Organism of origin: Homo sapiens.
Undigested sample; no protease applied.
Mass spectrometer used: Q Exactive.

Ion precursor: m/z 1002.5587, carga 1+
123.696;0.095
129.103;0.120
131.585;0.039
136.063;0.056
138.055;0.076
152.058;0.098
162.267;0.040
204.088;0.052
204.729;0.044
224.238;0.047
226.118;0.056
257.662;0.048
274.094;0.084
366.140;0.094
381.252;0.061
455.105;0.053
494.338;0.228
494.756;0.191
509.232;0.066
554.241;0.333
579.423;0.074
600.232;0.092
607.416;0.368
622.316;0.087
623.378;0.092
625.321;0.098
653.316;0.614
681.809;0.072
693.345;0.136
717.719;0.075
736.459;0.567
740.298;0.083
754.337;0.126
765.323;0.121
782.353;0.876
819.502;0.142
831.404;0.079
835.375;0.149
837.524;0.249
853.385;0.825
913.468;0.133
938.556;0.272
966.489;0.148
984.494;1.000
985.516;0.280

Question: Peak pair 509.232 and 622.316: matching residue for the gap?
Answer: Subtraction gives 113.084, which matches the residue mass of leucine or isoleucine (L/I) (113.084).

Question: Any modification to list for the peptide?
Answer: Yes (oxidation on M9).

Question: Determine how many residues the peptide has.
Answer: 9 residues in total.

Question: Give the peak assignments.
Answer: y4 509.232, y5 622.316, y6 693.345, b4 381.252, b5 494.338, b6 607.416, b7 736.459, b8 837.524, b8-H2O 819.502, a6 579.423, precursor-CH4SO 938.556, precursor-NH3 985.516, internal-PVALLE 623.378

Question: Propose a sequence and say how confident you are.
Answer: LPVALLETM[+15.9949]
Estimated confidence: 99%

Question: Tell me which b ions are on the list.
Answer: b4, b5, b6, b7 and b8.

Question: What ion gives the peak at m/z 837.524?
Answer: That peak, m/z 837.524, is b8: the first 8 residues (LPVALLET), charge 1+.